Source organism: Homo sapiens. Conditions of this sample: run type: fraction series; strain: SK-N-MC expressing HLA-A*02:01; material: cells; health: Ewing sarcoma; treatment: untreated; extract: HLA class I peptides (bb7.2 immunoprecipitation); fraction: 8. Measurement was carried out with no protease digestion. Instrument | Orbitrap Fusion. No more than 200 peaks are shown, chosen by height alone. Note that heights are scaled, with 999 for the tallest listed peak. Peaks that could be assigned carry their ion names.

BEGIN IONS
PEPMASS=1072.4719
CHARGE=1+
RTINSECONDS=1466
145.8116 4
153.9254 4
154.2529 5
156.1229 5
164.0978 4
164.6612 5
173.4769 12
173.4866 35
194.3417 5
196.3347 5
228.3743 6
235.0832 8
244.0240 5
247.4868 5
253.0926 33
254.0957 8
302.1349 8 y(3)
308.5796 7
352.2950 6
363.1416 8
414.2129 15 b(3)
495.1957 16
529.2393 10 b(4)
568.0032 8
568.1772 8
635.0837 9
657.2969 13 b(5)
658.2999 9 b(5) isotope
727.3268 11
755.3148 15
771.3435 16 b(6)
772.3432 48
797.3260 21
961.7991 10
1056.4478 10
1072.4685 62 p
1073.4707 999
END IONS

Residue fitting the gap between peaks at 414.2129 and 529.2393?
It works out to 115.0264, which fits aspartate (D) (residue mass 115.0269).

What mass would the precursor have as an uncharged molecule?
Computed: 1071.465 Da. Method: (m/z − 1.00728) × 1.

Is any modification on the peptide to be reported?
None.

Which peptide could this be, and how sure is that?
YLHDQNPDA (confidence 0.95)